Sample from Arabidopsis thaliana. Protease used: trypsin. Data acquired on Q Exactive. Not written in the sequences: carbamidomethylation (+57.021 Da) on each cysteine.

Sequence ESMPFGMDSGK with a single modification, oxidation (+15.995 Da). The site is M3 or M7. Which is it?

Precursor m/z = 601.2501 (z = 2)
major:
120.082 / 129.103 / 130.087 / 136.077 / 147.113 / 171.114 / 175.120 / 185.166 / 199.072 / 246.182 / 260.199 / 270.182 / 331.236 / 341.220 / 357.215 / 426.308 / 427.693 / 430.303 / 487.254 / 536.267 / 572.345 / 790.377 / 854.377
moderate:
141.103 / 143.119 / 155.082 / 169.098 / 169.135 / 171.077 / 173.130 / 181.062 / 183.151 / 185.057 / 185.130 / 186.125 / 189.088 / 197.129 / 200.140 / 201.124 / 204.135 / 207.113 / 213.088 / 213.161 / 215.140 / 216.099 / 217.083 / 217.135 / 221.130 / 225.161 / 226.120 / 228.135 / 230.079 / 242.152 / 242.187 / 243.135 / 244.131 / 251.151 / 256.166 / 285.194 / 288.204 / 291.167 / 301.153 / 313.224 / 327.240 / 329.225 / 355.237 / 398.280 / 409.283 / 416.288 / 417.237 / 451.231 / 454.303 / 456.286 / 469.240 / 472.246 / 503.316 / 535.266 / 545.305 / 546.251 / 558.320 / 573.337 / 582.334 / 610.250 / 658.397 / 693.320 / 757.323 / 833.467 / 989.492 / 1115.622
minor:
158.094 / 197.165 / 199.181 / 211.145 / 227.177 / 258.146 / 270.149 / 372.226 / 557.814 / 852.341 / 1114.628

The ions y8++ at 427.693, y6 at 610.250 and y8 at 854.377 fit M7 and not M3. The site is M7, and the peptide is written ESMPFGM(+15.99)DSGK.

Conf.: near certain, 99%
What each peak is: immonium F at 120.082 | y1-H2O at 129.103 | y1-NH3 at 130.087 | y1 at 147.113 | y2-H2O at 186.125 | a2 at 189.088 | b2-H2O at 199.072 | y2 at 204.135 | b2 at 217.083 | y3 at 291.167 | y8++ at 427.693 | y6-CH4SO at 546.251 | y6 at 610.250 | y7-CH4SO at 693.320 | y7 at 757.323 | y8-CH4SO at 790.377 | y8 at 854.377